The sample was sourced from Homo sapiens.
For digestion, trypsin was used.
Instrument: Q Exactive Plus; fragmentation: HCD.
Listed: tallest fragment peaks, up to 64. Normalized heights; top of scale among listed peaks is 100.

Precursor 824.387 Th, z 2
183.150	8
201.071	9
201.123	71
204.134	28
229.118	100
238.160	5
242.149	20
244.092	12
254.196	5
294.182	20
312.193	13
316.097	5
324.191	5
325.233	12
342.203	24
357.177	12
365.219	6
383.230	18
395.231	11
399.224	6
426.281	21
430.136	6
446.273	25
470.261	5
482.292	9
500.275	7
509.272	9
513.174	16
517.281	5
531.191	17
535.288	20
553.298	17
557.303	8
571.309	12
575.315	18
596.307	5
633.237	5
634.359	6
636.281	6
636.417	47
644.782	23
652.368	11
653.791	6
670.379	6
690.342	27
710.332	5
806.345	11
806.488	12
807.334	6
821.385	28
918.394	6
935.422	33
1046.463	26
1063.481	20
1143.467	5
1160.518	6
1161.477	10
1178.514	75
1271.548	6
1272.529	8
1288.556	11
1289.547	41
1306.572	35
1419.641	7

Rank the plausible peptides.
- DLIQDQNMDEK[GG]GK (prob. 98%)

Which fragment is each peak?
a2 201.123
y2 204.134
b2 229.118
int(IQ) 242.149
int(QD) 244.092
b3-H2O 324.191
b3 342.203
int(IQD) 357.177
y3 446.273
b4 470.261
y4-H2O 557.303
y4 575.315
y10-H2O++ 644.782
y10++ 653.791
y5 690.342
y11++ 710.332
y6 821.385
y7-NH3 918.394
y7 935.422
y8-NH3 1046.463
y8 1063.481
y9-NH3 1161.477
y9 1178.514
y10-H2O 1288.556
y10-NH3 1289.547
y10 1306.572
y11 1419.641

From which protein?
Pinin (PNN, Q9H307), residues 127 to 139.

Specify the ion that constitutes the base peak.
The peak at m/z 229.118 is the ion b2, which here means the first 2 residues (DL), charge 1+.

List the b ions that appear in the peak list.
b2, b3 and b4.

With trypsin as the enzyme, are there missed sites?
There are none.